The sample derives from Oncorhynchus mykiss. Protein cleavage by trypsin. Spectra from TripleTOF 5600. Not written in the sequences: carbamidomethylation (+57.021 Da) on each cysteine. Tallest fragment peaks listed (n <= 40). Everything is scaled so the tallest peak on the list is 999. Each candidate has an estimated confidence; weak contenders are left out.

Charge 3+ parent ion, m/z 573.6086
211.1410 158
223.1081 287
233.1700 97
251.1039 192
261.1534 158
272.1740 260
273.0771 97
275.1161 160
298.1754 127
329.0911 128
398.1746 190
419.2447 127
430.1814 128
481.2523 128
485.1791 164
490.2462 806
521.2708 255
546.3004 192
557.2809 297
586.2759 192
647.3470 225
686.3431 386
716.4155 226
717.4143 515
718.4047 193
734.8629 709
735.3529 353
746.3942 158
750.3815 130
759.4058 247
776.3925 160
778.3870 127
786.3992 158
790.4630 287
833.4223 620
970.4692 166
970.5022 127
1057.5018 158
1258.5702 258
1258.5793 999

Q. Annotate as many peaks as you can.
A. [(272.17, "y2"), (419.24, "y3"), (647.35, "y5"), (776.39, "y6"), (833.42, "y7"), (970.47, "y8"), (1057.50, "y9"), (586.28, "y11^2"), (1258.58, "y12"), (686.34, "y13^2"), (734.86, "y14^2"), (490.25, "y14^3"), (778.39, "y15^2"), (251.10, "b2"), (223.11, "a2"), (298.18, "internal SPI")]

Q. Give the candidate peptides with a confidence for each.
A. YSPISGGSHGEEVFPR (99%)